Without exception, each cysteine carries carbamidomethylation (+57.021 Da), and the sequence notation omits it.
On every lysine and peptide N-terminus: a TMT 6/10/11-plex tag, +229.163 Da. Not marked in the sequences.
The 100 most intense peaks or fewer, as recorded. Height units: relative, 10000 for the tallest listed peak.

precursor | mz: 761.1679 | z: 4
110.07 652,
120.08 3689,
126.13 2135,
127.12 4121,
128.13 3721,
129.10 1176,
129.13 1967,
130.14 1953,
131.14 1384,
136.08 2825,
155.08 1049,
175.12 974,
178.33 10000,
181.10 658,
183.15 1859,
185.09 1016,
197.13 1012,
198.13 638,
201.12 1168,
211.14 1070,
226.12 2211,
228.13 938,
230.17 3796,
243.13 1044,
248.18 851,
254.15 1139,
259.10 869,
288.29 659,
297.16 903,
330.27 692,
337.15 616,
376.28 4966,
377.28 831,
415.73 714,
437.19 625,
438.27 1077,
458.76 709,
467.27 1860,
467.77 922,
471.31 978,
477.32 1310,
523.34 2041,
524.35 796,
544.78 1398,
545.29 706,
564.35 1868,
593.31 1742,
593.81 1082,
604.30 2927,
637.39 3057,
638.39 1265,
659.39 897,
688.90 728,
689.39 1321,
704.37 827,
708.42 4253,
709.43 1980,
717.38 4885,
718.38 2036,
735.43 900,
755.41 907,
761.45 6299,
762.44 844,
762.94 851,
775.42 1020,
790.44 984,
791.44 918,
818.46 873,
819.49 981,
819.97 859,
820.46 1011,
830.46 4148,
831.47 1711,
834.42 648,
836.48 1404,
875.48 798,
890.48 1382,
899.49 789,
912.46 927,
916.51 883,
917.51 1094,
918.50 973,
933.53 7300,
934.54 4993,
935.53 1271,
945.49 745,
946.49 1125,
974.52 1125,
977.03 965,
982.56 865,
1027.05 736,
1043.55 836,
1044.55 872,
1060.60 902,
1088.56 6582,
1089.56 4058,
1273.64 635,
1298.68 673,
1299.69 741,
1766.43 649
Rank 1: MENILSGNPLLNLTGPSQPQANFK (firm)
Mods: only the fixed ones | Intensity explained: 55% | Taxon: Homo sapiens | Precursor neutral mass: 3040.642 Da | Order not shown by the fragments: M1-N3, P9-Q18
Explained peaks:
- 376.28: y1
- 523.34: y2
- 637.39: y3
- 708.42: y4
- 836.48: y5
- 933.53: y6
- 467.27: y6^2+
- 604.30: b3
- 717.38: b4
- 830.46: b5
- 917.51: b6
- 974.52: b7
- 1088.56: b8
- 916.51: y6-NH3
- 458.76: y6-NH3^2+
- 899.49: b6-H2O
- 689.39: a4
- 259.10: internal SGN
- 297.16: internal PQA
- 438.27: internal NPLL
- 120.08: imm. F
- 230.17: tag ion
- 126.13: reporter ion
- 127.12: reporter ion
- 128.13: reporter ion
- 129.13: reporter ion
- 130.14: reporter ion
- 131.14: reporter ion
- 377.28: y1 isotope
- 467.77: y6^2+ isotope
- 524.35: y2 isotope
- 638.39: y3 isotope
- 709.43: y4 isotope
- 718.38: b4 isotope
- 831.47: b5 isotope
- 934.54: y6 isotope
- 935.53: y6 2nd isotope
- 1089.56: b8 isotope

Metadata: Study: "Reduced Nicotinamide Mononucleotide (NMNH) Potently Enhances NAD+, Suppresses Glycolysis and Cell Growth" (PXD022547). Sample organism: Homo sapiens. Experimental condition: material: cultured cells. Proteolytic enzyme: trypsin. How were the spectra acquired? On Orbitrap Fusion Lumos, using HCD.